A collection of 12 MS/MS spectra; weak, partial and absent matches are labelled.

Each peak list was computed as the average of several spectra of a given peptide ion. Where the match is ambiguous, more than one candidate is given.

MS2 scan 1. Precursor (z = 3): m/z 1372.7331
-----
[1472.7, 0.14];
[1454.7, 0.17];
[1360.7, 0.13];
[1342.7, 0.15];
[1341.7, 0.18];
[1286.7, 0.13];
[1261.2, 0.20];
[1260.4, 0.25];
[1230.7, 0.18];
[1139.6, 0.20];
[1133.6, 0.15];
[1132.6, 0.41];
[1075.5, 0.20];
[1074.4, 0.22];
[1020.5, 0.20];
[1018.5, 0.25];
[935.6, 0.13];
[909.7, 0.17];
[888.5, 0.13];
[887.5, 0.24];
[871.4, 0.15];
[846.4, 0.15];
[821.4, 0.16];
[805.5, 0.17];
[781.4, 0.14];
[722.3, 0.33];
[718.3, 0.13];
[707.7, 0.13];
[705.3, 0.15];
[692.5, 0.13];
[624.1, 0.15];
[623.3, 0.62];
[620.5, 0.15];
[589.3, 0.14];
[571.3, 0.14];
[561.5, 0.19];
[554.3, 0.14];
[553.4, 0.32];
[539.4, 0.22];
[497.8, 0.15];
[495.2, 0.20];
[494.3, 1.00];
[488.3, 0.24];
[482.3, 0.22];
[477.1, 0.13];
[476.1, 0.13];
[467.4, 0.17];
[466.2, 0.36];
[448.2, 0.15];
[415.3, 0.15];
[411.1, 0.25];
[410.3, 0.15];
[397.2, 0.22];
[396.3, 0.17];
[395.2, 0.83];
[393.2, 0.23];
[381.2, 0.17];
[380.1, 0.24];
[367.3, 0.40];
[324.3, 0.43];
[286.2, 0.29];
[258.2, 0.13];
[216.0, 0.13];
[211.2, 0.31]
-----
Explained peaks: 494.3 = b5, 395.2 = b4, 623.3 = b6, 1132.6 = y21++ or b23++, 367.3 = y3, 466.2 = a5, 722.3 = b7, 553.4 = y5, 482.3 = y4, 1139.6 = y10, 495.2 = b5 isotope, 1341.7 = a14, 1454.7 = y13-H2O, 396.3 = b4 isotope, 909.7 = y8, 705.3 = b7-NH3, 781.4 = y7, 554.3 = y5 isotope, 1472.7 = y13, 1286.7 = y11
Rank 1: Q(pyro)PGEVEVPVIGGHSGVTILPLLSQVPGVSFTEQEVADL(+6)TK (prob. 0.90)
Elemental formula: C179[13C]6H297N45O60; Matched intensity: 44%

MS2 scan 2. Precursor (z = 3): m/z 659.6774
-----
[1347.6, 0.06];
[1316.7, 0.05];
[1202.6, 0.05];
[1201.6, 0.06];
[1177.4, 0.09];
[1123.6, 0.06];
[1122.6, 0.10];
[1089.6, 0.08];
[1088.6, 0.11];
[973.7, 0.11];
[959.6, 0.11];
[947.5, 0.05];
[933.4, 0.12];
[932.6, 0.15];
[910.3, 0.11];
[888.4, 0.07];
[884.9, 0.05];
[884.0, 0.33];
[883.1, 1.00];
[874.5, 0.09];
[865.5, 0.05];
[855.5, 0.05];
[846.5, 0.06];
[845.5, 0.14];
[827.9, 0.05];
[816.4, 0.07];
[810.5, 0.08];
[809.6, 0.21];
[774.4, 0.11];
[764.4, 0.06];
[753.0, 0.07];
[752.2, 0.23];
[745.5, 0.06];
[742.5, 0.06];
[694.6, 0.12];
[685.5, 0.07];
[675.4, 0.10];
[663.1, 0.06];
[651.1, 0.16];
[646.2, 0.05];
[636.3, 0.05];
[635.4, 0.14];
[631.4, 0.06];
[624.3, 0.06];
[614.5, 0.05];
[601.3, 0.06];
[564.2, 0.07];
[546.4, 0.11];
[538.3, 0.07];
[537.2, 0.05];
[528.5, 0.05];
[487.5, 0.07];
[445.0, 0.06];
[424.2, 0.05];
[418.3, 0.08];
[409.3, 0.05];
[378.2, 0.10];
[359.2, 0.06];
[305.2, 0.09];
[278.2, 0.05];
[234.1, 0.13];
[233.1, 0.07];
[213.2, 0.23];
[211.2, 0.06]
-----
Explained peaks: 883.1 = y17++, 752.2 = y15++, 213.2 = b2, 809.6 = y16++, 932.6 = y18++, 845.5 = y9, 234.1 = y2, 694.6 = y14++, 1088.6 = y11, 774.4 = y8, 973.7 = y10, 546.4 = y6, 675.4 = y7, 305.2 = y3, 1089.6 = y11 isotope, 418.3 = y4, 487.5 = y10++, 685.5 = y14-H2O++, 601.3 = y12++, 1201.6 = y12, 846.5 = y9 isotope, 827.9 = b16-H2O++, 1316.7 = y13, 1202.6 = y12 isotope
Rank 1: IVFDDADLDKAVEGALASK (prob. 0.99)
Elemental formula: C87H141N21O31; Matched intensity: 53%

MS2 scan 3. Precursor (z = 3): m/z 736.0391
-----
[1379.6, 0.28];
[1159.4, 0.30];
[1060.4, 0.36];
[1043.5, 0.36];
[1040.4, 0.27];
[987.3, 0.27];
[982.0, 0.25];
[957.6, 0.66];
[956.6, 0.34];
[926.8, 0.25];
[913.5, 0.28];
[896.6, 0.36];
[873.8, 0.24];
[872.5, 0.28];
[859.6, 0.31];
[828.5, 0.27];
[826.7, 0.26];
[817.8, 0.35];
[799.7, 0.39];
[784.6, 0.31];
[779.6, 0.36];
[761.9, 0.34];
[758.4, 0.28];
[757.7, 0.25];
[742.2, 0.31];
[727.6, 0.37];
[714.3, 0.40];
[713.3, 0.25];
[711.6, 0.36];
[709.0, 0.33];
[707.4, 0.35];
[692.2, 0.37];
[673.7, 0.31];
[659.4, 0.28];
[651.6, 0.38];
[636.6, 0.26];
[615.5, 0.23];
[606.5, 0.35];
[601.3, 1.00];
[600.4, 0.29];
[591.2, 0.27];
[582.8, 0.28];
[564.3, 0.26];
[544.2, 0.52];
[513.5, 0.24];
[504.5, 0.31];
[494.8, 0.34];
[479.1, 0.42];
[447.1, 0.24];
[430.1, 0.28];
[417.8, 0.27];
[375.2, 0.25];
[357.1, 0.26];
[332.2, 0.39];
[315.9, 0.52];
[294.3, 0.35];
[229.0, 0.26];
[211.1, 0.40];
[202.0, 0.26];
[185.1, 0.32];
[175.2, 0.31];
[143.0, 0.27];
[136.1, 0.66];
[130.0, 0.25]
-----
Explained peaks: 601.3 = y7, 136.1 = immonium Y, 957.6 = b19-H2O++, 544.2 = y6, 714.3 = y8, 332.2 = y4, 1379.6 = b13, 430.1 = y5-NH3, 143.0 = a2, 564.3 = b11-H2O++, 130.0 = y1-NH3, 447.1 = y5
Rank 1: GIDLQVEAGDFYALLGPN(deam)GAGK (prob. 0.90)
Elemental formula: C99H152N24O33; Matched intensity: 24%

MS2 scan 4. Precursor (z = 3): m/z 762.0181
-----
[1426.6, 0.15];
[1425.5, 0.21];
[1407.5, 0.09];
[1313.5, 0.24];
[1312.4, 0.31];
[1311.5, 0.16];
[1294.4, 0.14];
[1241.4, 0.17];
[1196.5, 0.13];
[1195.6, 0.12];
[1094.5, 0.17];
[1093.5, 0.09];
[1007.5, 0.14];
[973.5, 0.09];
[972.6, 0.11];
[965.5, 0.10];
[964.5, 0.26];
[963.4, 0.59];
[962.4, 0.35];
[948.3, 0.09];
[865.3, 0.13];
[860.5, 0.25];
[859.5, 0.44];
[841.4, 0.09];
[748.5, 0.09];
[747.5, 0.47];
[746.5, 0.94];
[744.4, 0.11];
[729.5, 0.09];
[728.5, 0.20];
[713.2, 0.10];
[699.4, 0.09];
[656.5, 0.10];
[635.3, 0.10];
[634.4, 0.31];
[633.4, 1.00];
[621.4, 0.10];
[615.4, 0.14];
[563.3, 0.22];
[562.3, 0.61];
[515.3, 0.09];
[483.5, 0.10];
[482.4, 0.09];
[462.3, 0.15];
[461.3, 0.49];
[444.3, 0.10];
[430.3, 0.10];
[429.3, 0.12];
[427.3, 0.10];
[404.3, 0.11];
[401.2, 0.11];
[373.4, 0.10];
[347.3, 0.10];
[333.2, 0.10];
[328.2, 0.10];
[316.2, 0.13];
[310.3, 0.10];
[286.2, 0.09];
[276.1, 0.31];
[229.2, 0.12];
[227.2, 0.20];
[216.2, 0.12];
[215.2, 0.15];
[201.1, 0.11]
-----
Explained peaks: 633.4 = y7, 746.5 = y8, 562.3 = y6, 461.3 = y5, 747.5 = y8 isotope, 859.5 = y9, 1312.4 = b12, 634.4 = y7 isotope, 860.5 = y9 isotope, 1313.5 = b12 isotope, 563.3 = y6 isotope, 1425.5 = b13, 728.5 = y8-H2O, 1241.4 = b11, 1426.6 = b13 isotope, 462.3 = y5 isotope, 615.4 = y7-H2O, 865.3 = b8, 316.2 = y3-NH3, 229.2 = b2, 972.6 = y10, 401.2 = b4, 201.1 = a2 or b4++, 404.3 = y4, 621.4 = b11++, 444.3 = y5-NH3, 333.2 = y3, 713.2 = b13++, 286.2 = b3, 729.5 = y8-H2O isotope, 1407.5 = b13-H2O
Rank 1: LN(deam)GDN(deam)GEYTC(cam)DALIIATGASAR (prob. 0.99)
Elemental formula: C94H150N26O38S; Matched intensity: 62%

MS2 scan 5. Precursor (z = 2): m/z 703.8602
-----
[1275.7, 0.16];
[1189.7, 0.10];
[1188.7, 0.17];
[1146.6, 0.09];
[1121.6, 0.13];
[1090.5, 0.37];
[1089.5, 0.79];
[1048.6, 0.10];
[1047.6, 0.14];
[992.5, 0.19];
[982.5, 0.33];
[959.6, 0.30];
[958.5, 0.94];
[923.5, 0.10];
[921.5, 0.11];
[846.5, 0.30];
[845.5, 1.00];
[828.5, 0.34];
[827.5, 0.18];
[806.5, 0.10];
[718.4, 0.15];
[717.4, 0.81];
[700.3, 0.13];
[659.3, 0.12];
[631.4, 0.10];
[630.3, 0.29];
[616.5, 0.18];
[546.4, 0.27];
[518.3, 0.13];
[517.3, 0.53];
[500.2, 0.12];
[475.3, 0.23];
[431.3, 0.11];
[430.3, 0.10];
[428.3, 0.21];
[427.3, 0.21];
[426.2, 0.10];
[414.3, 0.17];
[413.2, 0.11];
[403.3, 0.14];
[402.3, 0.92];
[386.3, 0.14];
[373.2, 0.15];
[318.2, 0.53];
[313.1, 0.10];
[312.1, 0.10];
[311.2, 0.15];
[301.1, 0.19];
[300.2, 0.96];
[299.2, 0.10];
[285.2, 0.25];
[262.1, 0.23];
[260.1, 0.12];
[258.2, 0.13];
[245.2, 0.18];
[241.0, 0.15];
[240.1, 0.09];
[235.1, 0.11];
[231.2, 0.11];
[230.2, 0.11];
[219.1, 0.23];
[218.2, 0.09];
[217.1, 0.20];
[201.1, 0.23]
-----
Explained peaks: 845.5 = y7, 300.2 = b3-H2O, 958.5 = y8, 402.3 = y3, 717.4 = y6, 1089.5 = y9, 517.3 = y4, 318.2 = b3, 1090.5 = y9 isotope, 828.5 = y7-NH3, 846.5 = y7 isotope, 959.6 = y8 isotope, 630.3 = y5, 219.1 = b2, 201.1 = b2-H2O, 827.5 = y7-H2O, 1188.7 = y10, 1275.7 = y11, 718.4 = y6 isotope, 403.3 = y3 isotope, 518.3 = y4 isotope, 500.2 = y4-NH3, 431.3 = b4-H2O, 631.4 = y5 isotope, 1189.7 = y10 isotope
Rank 1: MSVMLQSLN(deam)NIR (prob. 0.70); else MSVMLQSLNN(deam)IR (prob. 0.25)
The doubt is over which residue is modified.

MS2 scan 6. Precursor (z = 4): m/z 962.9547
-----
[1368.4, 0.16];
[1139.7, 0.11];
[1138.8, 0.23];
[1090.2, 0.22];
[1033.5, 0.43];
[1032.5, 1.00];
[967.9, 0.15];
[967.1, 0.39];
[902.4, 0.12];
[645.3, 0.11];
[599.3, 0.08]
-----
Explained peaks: 1032.5 = y10, 1033.5 = y10 isotope, 902.4 = b9, 645.3 = b6
Rank 1: AEVMDVAN(deam)AVL(+6)DGTDAVM(ox)LSAETAAGQYPSETVAAMAR (prob. 0.50); else AEVM(ox)DVAN(deam)AVL(+6)DGTDAVMLSAETAAGQYPSETVAAMAR (prob. 0.05)
The doubt is over which residue is modified.

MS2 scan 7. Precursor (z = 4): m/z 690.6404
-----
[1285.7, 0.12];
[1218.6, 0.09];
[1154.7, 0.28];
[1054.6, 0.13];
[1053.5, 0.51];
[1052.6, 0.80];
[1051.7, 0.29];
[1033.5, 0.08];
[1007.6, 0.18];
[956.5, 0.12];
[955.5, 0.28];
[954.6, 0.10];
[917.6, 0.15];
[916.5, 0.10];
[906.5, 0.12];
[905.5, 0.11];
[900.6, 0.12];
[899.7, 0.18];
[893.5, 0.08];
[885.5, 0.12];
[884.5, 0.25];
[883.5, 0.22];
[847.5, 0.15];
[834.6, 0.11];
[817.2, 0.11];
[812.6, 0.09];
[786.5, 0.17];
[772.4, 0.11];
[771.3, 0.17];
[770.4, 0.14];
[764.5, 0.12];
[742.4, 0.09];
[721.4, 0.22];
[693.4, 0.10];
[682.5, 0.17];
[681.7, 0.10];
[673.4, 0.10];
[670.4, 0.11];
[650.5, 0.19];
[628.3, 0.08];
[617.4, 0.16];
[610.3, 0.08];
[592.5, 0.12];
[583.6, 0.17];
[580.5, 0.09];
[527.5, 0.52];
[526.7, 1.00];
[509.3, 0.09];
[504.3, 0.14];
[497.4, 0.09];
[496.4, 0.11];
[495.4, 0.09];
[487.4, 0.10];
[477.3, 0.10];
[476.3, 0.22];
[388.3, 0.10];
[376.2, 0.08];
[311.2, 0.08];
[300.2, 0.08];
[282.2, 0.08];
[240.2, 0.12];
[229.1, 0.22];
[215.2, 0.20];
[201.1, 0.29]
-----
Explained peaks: 721.4 = y7, 650.5 = y6, 899.7 = b9, 786.5 = b8, 900.6 = b9 isotope, 834.6 = y8, 817.2 = y17++, 905.5 = y9, 388.3 = y4, 487.4 = y5, 300.2 = y3-NH3
Rank 1: GVL(+6)KPGVELVEPTSGNTGIALAYVAAAR (prob. 0.90)
Elemental formula: C117[13C]6H205N33O38; Matched intensity: 14%

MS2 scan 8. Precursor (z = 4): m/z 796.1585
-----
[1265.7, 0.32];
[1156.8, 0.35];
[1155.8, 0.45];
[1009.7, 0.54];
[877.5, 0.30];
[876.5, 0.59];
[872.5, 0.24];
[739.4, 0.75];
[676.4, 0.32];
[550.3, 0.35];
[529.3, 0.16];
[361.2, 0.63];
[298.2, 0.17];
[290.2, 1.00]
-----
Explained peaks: 290.2 = b3, 739.4 = y7, 361.2 = b4, 876.5 = y8, 1155.8 = y21++, 1265.7 = y11, 676.4 = b7, 877.5 = y8 isotope, 872.5 = b9, 529.3 = b11++
Rank 1: AAFAFPAPVANVESDVGC(cam)LELFHGPTL(+6)AFK (prob. 0.90)
Elemental formula: C142[13C]6H219N35O41S; Matched intensity: 77%

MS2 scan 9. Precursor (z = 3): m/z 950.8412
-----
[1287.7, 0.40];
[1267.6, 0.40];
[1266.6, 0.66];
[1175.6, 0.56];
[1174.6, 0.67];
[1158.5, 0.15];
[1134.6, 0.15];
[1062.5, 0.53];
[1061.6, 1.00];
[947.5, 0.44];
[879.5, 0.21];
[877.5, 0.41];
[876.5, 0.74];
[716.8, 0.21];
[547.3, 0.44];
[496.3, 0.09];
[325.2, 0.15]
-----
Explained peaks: 1061.6 = y9, 876.5 = y7, 1174.6 = y10, 1266.6 = b11, 1175.6 = y10 isotope, 1062.5 = y9 isotope, 947.5 = y8, 547.3 = y4-NH3, 877.5 = y7 isotope, 1287.7 = y11, 1267.6 = b11 isotope, 716.8 = b13-H2O++, 879.5 = b7, 1134.6 = b10-H2O
Rank 1: KL(+6)YQPQDATTNPSLILNAAQIPEYR (prob. 0.90)
Elemental formula: C121[13C]6H202N34O40; Matched intensity: 95%

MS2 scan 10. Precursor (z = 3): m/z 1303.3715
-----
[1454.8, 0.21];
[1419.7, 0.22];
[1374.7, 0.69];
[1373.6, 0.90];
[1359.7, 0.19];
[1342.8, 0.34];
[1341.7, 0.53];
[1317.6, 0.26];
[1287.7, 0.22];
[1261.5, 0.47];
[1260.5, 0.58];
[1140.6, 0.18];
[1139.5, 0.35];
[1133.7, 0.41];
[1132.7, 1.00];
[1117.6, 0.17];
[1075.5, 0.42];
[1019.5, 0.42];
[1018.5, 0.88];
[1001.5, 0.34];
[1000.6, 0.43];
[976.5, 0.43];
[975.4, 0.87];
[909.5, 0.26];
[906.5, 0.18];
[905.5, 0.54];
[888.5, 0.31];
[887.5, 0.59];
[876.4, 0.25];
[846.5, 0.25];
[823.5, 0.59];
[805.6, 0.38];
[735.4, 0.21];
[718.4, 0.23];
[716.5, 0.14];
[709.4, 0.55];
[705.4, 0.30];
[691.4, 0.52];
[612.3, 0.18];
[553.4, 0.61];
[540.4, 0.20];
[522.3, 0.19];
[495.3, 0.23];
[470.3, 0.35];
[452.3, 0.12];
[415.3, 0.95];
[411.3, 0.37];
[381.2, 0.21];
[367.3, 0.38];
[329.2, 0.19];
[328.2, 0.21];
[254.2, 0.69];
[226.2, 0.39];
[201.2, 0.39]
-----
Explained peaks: 415.3 = b4, 1373.6 = y12, 1374.7 = y12 isotope, 553.4 = y5, 823.5 = b8, 367.3 = y3, 1139.5 = y10, 1317.6 = b14, 909.5 = y8, 1454.8 = y13-H2O, 1140.6 = y10 isotope
Rank 1: GEVEVPVIGGHSGVTILPLLSQVPGVSFTEQEVADL(+6)TK (prob. 0.90)
Elemental formula: C169[13C]6H285N43O57; Matched intensity: 25%

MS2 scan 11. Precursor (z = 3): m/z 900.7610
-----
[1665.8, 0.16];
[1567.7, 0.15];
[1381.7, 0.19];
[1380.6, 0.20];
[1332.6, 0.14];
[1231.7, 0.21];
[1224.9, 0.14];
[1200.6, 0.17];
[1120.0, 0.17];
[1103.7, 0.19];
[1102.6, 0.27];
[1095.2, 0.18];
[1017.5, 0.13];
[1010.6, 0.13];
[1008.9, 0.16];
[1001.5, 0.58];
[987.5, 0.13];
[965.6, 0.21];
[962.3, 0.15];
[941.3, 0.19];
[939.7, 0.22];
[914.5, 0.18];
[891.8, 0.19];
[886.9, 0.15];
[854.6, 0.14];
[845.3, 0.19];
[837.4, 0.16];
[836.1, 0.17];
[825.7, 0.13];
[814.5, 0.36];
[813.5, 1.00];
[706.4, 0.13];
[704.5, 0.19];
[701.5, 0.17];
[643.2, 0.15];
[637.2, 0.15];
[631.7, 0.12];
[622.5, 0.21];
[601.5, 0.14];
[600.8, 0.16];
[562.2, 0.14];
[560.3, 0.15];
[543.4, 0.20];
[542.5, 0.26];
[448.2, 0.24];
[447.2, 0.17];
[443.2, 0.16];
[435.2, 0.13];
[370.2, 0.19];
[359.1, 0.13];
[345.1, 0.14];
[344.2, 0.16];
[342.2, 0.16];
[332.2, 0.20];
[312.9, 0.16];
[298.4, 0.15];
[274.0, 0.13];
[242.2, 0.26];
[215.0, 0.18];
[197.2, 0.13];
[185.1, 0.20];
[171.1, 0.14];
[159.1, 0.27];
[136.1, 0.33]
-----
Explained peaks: 813.5 = y7, 1001.5 = y9, 814.5 = y7 isotope, 136.1 = immonium Y, 159.1 = immonium W, 1102.6 = y10, 242.2 = b3, 1231.7 = y11, 1380.6 = y12, 1103.7 = y10 isotope, 1381.7 = y12 isotope, 914.5 = y8, 1665.8 = y14, 601.5 = y5, 171.1 = b2, 1017.5 = b10-H2O
Rank 1: GLAYAPYADLVWC(mmts)ETSTPDLELAR (prob. 0.90)
Elemental formula: C121H182N28O38S2; Matched intensity: 37%

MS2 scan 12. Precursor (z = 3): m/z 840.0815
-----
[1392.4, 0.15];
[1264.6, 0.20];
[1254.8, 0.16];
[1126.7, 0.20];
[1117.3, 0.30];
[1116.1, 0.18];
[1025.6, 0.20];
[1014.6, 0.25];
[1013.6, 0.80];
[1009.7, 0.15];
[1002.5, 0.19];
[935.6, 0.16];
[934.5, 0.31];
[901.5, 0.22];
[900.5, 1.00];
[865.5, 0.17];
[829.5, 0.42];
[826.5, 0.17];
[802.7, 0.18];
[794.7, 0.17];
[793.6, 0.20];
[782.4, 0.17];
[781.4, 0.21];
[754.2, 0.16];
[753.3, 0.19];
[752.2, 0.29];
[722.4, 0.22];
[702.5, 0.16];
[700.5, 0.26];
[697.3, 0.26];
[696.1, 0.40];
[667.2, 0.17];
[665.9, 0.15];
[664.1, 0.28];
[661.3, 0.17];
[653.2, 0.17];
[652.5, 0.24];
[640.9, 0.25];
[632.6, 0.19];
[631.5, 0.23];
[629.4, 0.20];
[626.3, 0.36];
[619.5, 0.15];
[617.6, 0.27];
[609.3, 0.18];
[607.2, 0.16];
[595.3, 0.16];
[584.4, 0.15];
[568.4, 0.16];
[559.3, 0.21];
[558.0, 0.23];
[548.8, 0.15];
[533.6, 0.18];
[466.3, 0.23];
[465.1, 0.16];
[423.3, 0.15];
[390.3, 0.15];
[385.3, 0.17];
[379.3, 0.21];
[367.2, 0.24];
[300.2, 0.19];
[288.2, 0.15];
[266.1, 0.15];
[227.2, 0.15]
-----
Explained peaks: 900.5 = y8, 1013.6 = y9, 829.5 = y7, 1117.3 = b10, 700.5 = y6, 1014.6 = y9 isotope, 466.3 = y4, 901.5 = y8 isotope, 379.3 = y3, 559.3 = b10++, 629.4 = y5, 1264.6 = b11, 1126.7 = y10, 1002.5 = b9, 1254.8 = y11, 1009.7 = y18-H2O++, 1392.4 = b12
Rank 1: MVHN(deam)GIEYGDM(ox)QLIAEAYSL(+6)LK (prob. 0.99)
Elemental formula: C105[13C]6H174N26O36S2; Matched intensity: 36%

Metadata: Sample source (organism): Escherichia coli. The method of fragmentation was HCD. Fragment masses are of low resolution, good to about 0.5 m/z.